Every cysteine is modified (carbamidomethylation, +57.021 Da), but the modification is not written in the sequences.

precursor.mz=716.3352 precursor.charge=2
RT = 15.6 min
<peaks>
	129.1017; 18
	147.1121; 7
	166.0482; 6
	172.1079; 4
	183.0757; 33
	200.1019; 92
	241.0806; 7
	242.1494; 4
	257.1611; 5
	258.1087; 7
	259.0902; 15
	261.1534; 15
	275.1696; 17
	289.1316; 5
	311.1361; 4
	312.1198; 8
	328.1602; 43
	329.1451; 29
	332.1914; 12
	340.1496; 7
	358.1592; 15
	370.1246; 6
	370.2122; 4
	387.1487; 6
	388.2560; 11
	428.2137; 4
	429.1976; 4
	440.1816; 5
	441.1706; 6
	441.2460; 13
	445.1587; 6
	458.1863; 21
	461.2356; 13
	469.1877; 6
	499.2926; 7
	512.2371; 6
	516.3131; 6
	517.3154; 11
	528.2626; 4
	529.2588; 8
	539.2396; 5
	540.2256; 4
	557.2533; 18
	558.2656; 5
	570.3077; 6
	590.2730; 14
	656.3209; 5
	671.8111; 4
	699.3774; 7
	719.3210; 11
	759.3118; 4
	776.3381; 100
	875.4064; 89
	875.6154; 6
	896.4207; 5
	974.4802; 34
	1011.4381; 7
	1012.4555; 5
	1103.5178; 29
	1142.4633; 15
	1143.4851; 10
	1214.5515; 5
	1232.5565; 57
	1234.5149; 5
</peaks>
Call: AQEEVVGEEEANK, probability 99%
Modified residues: none
Chemical formula: C58H94N16O26
Calculated mass: 1430.6525 Da
Precursor mass error: +2.3 ppm
Bond coverage: 11 of 12
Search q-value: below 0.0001
Protein: LIM zinc-binding domain-containing protein (tag-273, A0A061AD47)
Neutral mass: 1430.656 Da
Ion assignments: y1 at 147.1121, y2 at 261.1534, y3 at 332.1914, y4 at 461.2356, y5 at 590.2730, y6 at 719.3210, y7 at 776.3381, y8 at 875.4064, y9 at 974.4802, y10 at 1103.5178, y11 at 1232.5565, b2 at 200.1019, b3 at 329.1451, b4 at 458.1863, b5 at 557.2533, b6 at 656.3209, y1-18 at 129.1017, y7-17 at 759.3118, y8-18^2 at 429.1976, y11-18 at 1214.5515, y12-18^2 at 671.8111, b2-17 at 183.0757, b3-18 at 311.1361, b3-17 at 312.1198, b5-18 at 539.2396, b5-17 at 540.2256, a2 at 172.1079, a5 at 529.2588, internal EE-18 at 241.0806, internal QE at 258.1087, internal EE at 259.0902, internal EEV-18 at 340.1496, internal EEV at 358.1592, internal QEE at 387.1487

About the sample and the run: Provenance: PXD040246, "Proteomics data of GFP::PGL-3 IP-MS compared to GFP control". Sample source (organism): Caenorhabditis elegans. Sample details: material: embryos; treatment: heat stress (26 °C); extract: GFP-Trap immunoprecipitation. The peptides result from digestion with trypsin. Mass spectrometer Orbitrap Exploris 480, fragmentation HCD.